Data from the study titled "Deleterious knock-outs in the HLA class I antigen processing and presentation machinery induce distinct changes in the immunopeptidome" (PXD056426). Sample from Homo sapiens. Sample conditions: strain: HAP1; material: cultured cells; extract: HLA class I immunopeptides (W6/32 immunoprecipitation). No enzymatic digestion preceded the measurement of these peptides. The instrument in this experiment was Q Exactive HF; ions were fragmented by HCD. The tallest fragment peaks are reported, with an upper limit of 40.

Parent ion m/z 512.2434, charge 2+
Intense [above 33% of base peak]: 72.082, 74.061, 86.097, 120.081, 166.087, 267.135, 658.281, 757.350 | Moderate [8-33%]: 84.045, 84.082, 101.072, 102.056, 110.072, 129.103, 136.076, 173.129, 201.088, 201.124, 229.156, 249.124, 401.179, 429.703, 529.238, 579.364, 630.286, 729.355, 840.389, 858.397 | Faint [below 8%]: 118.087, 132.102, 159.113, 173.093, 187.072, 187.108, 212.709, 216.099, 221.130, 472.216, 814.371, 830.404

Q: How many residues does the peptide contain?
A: Residue count: 9.

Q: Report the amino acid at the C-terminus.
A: It is phenylalanine (F).

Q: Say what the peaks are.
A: y1 (166.09); y2 (267.14); b3 (401.18); b4 (472.22); b5 (529.24); b6 (658.28); b7 (757.35); b8 (858.40); b8^2 (429.70); y2-18 (249.12); b8-18 (840.39); a6 (630.29); a7 (729.36); a8 (830.40); int. VT-28 (173.13); int. DA (187.07); int. VT (201.12); imm(V) (72.08); imm(T) (74.06); imm(E-18) (84.05); imm(E) (102.06); imm(F) (120.08)

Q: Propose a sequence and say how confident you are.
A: REDAGEVTF
Match probability: 0.99

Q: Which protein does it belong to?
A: Obscurin-like protein 1 (OBSL1, O75147), residues 489 to 497.

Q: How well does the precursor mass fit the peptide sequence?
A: The calculated m/z comes out at 512.2407, for an error of +5.2 ppm.

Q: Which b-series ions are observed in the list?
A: b3, b4, b5, b6, b7 and b8.

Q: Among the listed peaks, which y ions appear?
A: y1 and y2.